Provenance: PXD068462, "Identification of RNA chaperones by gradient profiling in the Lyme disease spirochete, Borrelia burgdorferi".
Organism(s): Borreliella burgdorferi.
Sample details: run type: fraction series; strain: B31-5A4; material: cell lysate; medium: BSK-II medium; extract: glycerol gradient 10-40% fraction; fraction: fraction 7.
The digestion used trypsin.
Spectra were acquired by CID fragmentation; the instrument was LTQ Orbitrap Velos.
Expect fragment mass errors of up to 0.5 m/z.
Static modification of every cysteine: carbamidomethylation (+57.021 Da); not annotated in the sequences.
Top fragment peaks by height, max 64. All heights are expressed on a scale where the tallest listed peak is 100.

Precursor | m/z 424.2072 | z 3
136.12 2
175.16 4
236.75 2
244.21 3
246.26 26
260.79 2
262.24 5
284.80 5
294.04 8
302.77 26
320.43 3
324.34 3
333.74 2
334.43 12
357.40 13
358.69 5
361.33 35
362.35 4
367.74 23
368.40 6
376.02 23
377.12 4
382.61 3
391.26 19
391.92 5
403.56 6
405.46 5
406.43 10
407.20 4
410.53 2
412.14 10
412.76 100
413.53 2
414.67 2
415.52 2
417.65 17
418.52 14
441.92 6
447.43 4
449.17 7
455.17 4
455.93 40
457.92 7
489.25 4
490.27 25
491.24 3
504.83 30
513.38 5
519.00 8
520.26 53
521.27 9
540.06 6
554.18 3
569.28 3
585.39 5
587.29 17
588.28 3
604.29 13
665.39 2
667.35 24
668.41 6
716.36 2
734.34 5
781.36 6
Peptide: KDIYFNEDAR - secure
Monoisotopic mass: 1269.5990 Da | Mass error: +0.6 ppm | Backbone bonds with an ion: 8 of 9 | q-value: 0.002 | From protein: Chaperonin GroEL (groEL, P0C923) | Location: 3-12 | Protein's organism: Borreliella burgdorferi | Observed mass: 1269.600 Da | Order not shown by the fragments: K1-D2
Peak identities:
ion	m/z
imm(Y)	136.12
y1	175.16
b2	244.21
y2	246.26
y5(2+)	302.77
b5(2+)	334.43
b3	357.40
y3	361.33
y3 M+1	362.35
y6(2+)	376.02
b6(2+)	391.26
b7(2+)	455.93
y7(2+)	457.92
y4	490.27
y4 M+1	491.24
b8(2+)	513.38
b4	520.26
b4 M+1	521.27
y5-NH3	587.29
y5-NH3 M+1	588.28
y5	604.29
b5	667.35
b5 M+1	668.41
b6	781.36